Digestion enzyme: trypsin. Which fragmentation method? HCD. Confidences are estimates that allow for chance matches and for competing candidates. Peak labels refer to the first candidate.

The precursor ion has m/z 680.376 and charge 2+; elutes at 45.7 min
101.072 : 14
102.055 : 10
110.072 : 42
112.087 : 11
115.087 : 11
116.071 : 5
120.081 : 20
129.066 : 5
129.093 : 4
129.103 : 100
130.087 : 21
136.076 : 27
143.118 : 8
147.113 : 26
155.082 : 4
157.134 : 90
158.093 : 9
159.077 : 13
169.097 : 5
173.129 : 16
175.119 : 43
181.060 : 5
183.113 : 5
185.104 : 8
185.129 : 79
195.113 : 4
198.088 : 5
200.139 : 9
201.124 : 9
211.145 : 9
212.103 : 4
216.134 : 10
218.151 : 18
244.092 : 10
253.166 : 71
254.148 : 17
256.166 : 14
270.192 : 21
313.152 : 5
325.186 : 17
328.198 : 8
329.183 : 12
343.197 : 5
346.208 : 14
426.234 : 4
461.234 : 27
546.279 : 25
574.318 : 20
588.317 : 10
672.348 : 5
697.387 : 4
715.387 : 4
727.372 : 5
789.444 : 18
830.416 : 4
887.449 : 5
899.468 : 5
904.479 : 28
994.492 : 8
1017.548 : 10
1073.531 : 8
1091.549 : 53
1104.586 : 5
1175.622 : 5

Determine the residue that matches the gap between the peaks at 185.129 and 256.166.
A residue mass of 71.037, that of alanine (A), matches the observed gap of 71.037.

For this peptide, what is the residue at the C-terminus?
K = lysine.

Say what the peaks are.
147.11 -> y1, 218.15 -> y2, 346.21 -> y3, 461.23 -> y4, 574.32 -> y5, 789.44 -> y7, 904.48 -> y8, 1017.55 -> y9, 1104.59 -> y10, 1175.62 -> y11, 588.32 -> y11++, 185.13 -> b2, 256.17 -> b3, 343.20 -> b4, 129.10 -> y1-H2O, 130.09 -> y1-NH3, 200.14 -> y2-H2O, 201.12 -> y2-NH3, 328.20 -> y3-H2O, 329.18 -> y3-NH3, 887.45 -> y8-NH3, 325.19 -> b4-H2O, 157.13 -> a2, 101.07 -> immonium Q

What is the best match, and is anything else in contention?
ALASIDSKLN[Deamidated]QAK
Assignment confidence: 98%

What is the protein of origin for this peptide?
Vinculin (VCL, P18206), residues 269 to 281.